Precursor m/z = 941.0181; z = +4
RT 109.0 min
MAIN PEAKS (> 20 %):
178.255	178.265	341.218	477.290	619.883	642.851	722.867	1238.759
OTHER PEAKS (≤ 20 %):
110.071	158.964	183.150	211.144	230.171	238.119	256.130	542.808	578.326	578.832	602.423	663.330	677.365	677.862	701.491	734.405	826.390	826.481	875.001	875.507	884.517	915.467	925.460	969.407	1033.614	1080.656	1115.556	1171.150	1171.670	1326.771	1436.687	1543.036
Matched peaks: {"1238.759": "y5", "619.883": "y5^2+", "826.481": "y9^2+", "875.001": "y10^2+", "602.423": "b3", "701.491": "b4", "477.290": "b6^2+", "542.808": "b7^2+", "578.326": "b8^2+", "642.851": "b9^2+", "722.867": "b10^2+", "110.071": "imm(H)", "875.507": "y10^2+ M+1"}
Best hit: (tmtpro)-LALVHDMAEC(cam)IVGDIAPADNIPK(tmtpro)EEK(tmtpro)
ID confidence: fairly high, 90%
PTMs: a TMTpro tag on the N-terminus, carbamidomethylation on C10, a TMTpro tag on K23 and a TMTpro tag on K26 | Calculated monoisotopic mass: 3760.0361 Da | Share of listed intensity explained: 36% | From protein: 5'-deoxynucleotidase HDDC2 (Hddc2, Q3SXD3) | Precursor neutral mass: 3760.043 Da | Residues whose order the peaks leave open: L1-L3, H5-D6, I11-A16, A18-I21, P22-K26

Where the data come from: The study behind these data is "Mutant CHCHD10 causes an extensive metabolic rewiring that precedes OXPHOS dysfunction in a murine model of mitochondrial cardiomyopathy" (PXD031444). Source organism: Mus musculus. Sample conditions: material: heart. enzyme=trypsin. Setup: Orbitrap Fusion Lumos, HCD.